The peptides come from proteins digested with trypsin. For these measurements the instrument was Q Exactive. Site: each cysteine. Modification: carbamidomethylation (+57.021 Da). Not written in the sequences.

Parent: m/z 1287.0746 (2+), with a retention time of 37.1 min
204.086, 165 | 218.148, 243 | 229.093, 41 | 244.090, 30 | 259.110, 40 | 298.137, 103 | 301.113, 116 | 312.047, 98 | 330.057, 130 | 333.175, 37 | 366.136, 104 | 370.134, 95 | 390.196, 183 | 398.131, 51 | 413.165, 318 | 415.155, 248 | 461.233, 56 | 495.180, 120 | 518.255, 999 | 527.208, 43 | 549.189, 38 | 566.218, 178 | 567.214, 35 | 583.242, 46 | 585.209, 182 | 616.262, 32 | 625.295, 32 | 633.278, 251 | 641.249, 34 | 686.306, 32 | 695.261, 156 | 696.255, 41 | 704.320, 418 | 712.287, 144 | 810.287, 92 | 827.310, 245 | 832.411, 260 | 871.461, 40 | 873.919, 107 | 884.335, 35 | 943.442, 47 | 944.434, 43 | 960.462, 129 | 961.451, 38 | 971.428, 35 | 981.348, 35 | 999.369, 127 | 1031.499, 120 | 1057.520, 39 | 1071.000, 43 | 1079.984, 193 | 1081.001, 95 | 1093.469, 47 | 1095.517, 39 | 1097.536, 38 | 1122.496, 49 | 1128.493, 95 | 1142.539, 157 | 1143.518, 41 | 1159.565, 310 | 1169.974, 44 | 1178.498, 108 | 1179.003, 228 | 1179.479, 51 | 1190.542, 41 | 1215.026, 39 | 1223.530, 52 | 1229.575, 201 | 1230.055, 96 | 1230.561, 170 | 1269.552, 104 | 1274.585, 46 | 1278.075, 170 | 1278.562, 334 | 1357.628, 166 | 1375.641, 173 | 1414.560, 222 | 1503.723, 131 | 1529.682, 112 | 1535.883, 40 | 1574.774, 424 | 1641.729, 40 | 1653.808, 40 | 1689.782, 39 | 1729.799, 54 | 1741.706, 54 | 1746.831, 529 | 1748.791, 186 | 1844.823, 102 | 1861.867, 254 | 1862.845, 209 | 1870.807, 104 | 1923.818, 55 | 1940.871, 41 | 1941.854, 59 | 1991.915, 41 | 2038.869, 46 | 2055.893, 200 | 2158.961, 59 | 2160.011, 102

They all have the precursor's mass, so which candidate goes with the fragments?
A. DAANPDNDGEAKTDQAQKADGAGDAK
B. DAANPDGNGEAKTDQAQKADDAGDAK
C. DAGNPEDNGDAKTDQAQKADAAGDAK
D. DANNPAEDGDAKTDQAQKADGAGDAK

DANNPAEDGDAKTDQAQKADGAGDAK, choice D. Matching the b and y ions to the spectrum gives 22 for A, 7 for B, 7 for C and 34 for D.

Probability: 99%
Assigned peaks: 218.148: y2; 229.093: int NN; 244.090: int DQ; 298.137: int PAE; 301.113: b3; 333.175: y3; 390.196: y4; 398.131: b4-17; 413.165: int PAED; 415.155: b4; 461.233: y5; 495.180: b5-17; 518.255: y6; 566.218: b6-17; 583.242: b6; 585.209: int PAEDGD; 616.262: y7-17; 633.278: y7; 686.306: y8-18; 695.261: b7-17; 704.320: y8; 712.287: b7; 810.287: b8-17; 827.310: b8; 832.411: y9; 873.919: y18^2; 884.335: b9; 943.442: y10-17; 960.462: y10; 981.348: b10-18; 999.369: b10; 1031.499: y11; 1071.000: y22-18^2; 1079.984: y22^2; 1128.493: y23-17^2; 1142.539: y12-17; 1159.565: y12; 1169.974: b24-17^2; 1178.498: b24^2; 1179.003: b24^2+i; 1229.575: y25^2; 1274.585: y13; 1278.075: parent-18^2; 1278.562: parent-17^2; 1357.628: y14-18; 1375.641: y14; 1414.560: b14; 1503.723: y15; 1574.774: y16; 1689.782: y17; 1729.799: y18-17; 1741.706: b17; 1746.831: y18; 1844.823: y19-17; 1861.867: y19; 1923.818: b19-17; 1940.871: b19; 2038.869: b20-17; 2055.893: b20; 2158.961: y22